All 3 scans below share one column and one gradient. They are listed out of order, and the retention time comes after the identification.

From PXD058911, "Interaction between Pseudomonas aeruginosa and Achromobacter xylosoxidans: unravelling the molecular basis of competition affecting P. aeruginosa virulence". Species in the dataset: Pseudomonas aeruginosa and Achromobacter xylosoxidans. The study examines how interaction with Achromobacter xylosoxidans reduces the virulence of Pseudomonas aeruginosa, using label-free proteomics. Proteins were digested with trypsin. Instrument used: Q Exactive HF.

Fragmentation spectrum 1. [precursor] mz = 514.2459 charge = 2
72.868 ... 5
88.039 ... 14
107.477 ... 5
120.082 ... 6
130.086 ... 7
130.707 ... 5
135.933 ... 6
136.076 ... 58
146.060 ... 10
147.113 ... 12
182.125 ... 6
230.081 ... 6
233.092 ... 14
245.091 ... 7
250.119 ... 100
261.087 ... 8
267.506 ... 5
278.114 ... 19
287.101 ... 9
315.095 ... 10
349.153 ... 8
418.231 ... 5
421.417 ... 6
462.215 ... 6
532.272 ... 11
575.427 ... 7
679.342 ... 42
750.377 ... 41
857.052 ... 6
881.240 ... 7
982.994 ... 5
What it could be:
* NYAFNDGVK, probability 99%
Assigned peaks: a2 (250.119); immonium Y (136.076); y6 (679.342); y7 (750.377); b2 (278.114); immonium D (88.039); y1 (147.113); y5 (532.272); int. NDG (287.101); b3 (349.153); b2-NH3 (261.087); y1-NH3 (130.086); immonium F (120.082); y4 (418.231)
Recorded at 30.7 min

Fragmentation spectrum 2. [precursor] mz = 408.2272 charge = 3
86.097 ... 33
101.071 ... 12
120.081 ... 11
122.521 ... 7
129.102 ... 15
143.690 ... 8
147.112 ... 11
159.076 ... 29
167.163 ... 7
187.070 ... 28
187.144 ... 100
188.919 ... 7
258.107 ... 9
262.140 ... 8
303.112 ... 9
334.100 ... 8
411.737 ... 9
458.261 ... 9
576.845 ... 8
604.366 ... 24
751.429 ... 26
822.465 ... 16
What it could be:
* TLDAAFTKLDK, probability 99%
Assigned peaks: a2 (187.144); immonium L/I (86.097); int. DA-CO (159.076); int. DA (187.070); y6 (751.429); y5 (604.366); y7 (822.465); y1-H2O (129.102); y1 (147.112); immonium F (120.081); int. DAA (258.107); y7^2+ (411.737); int. TKLD (458.261); y2 (262.140)
Recorded at 40.3 min

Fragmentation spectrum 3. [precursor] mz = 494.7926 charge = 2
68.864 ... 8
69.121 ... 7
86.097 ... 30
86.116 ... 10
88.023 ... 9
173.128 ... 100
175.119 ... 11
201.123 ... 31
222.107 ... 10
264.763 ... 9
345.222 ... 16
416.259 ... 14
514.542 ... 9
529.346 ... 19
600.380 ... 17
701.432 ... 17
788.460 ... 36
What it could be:
* SLSTALAGIR, probability 99%
Assigned peaks: a2 (173.128); y8 (788.460); b2 (201.123); immonium L/I (86.097); y5 (529.346); y6 (600.380); y7 (701.432); y3 (345.222); y4 (416.259); y1 (175.119)
Recorded at 49.7 min